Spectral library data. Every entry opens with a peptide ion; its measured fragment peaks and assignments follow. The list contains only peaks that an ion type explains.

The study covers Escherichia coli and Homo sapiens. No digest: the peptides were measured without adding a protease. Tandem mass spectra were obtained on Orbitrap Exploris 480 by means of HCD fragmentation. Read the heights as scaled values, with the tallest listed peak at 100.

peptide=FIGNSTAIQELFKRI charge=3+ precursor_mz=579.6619
m/z: 120.0808 Int.: 87.7 = immonium F
m/z: 171.1133 Int.: 2.5 = internal IG
m/z: 172.0716 Int.: 8.5 = internal GN
m/z: 233.1649 Int.: 100.0 = a2
m/z: 241.0938 Int.: 3.8 = internal GNS-H2O
m/z: 259.1040 Int.: 4.2 = internal GNS
m/z: 261.1598 Int.: 15.4 = b2
m/z: 288.2031 Int.: 8.9 = y2
m/z: 318.1819 Int.: 2.9 = b3
m/z: 416.2975 Int.: 5.9 = y3
m/z: 458.7680 Int.: 2.7 = y7-NH3++
m/z: 467.2816 Int.: 3.7 = y7++
m/z: 523.8206 Int.: 5.6 = y8++
m/z: 559.3426 Int.: 7.8 = y9++
m/z: 563.3665 Int.: 14.7 = y4
m/z: 609.8647 Int.: 8.5 = y10++
m/z: 653.3803 Int.: 11.3 = y11++
m/z: 653.8810 Int.: 11.9 = y11++ isotope
m/z: 676.4517 Int.: 14.0 = y5
m/z: 710.4011 Int.: 6.3 = y12++
m/z: 729.9073 Int.: 4.8 = y13-H2O++
m/z: 730.4026 Int.: 12.9 = y13-NH3++
m/z: 738.9125 Int.: 56.0 = y13++
m/z: 795.4526 Int.: 6.6 = y14++
m/z: 805.4934 Int.: 20.3 = y6
m/z: 915.5359 Int.: 2.6 = y7-H2O
m/z: 916.5234 Int.: 5.0 = y7-NH3
m/z: 933.5519 Int.: 50.9 = y7
m/z: 1046.6354 Int.: 27.4 = y8
m/z: 1117.6709 Int.: 21.5 = y9
m/z: 1218.7177 Int.: 7.3 = y10
m/z: 1305.7548 Int.: 4.8 = y11
Conf.: secure